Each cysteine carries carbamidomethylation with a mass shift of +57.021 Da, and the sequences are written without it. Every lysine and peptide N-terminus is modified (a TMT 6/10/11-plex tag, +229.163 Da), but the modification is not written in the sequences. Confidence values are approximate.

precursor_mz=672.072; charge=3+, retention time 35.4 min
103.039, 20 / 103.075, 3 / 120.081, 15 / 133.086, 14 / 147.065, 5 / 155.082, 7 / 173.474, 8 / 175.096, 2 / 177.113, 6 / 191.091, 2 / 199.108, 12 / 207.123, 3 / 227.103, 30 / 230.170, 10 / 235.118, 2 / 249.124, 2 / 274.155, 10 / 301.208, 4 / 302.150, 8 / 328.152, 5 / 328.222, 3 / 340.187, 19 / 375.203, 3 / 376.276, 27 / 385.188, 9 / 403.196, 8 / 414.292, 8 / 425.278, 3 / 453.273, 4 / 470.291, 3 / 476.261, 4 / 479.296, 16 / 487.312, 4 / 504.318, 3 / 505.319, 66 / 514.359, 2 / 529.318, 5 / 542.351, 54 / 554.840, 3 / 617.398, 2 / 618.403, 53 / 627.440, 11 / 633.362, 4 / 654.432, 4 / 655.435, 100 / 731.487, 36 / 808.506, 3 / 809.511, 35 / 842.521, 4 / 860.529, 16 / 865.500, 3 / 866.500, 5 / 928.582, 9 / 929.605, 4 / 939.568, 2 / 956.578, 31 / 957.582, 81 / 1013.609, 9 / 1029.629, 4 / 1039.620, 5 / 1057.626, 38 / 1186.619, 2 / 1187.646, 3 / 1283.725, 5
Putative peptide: ALQLPGFTPELIEK [near certain, 99%]
PTMs: only the fixed ones; Molecular formula: C89[13C]8H158N18[15N]2O25; Bonds covered: 12 of 13; Measured neutral mass: 2013.194 Da
Fragment ions: b4+ at 655.435, y6+ at 957.582, y2+ at 505.319, b3+ at 542.351, y3+ at 618.403, b8+ at 1057.626, y4+ at 731.487, b6+ at 809.511, b7+ at 956.578, internal PE at 227.103, y1+ at 376.276, internal PEL at 340.187, y6++ at 479.296, y5+ at 860.529, imm. F at 120.081, internal TP at 199.108, a4+ at 627.440, tag ion at 230.170, a7+ at 928.582, internal PGFT at 403.196, b2+ at 414.292, internal PGF at 302.150, internal PG at 155.082, b10+ at 1283.725, b8-H2O+ at 1039.620, internal TPE at 328.152, y5-H2O+ at 842.521, b1+ at 301.208, y2-H2O+ at 487.312, internal PELI at 453.273, a8+ at 1029.629, y6-H2O++ at 470.291, a3+ at 514.359, internal FT at 249.124

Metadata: Species of origin: Chlamydomonas reinhardtii. Sample details: material: extracellular vesicles from culture medium. Proteolysis was carried out with trypsin. The fragmentation method was HCD, and the measurements were made on Orbitrap Fusion.